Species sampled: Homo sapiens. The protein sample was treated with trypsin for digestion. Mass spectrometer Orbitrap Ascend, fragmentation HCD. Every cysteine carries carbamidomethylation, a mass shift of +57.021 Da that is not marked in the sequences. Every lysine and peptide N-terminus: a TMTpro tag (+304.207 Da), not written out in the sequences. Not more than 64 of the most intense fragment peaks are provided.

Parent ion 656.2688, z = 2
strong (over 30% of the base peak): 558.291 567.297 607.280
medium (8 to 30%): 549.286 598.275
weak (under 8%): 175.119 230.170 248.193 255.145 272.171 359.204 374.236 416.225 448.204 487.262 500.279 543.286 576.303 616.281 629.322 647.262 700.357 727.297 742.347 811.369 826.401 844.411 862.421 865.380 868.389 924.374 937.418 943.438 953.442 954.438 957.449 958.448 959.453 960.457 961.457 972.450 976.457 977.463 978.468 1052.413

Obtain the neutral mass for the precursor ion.
In daltons, 1310.523, from (m/z − 1.00728) × 2.

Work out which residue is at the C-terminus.
Arginine (R)

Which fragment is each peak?
175.119 = y1 +R, 272.171 = y2 +P, 359.204 = y3 +S, 416.225 = y4 +G, 487.262 = y5 +A, 255.145 = y2-NH3, 742.347 = y8-H3PO4, 727.297 = b4-H3PO4, 607.280 = precursor-H3PO4 2+, 647.262 = precursor-H2O 2+

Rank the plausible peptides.
S[Phospho]GS[Phospho]EAGSPR (99%)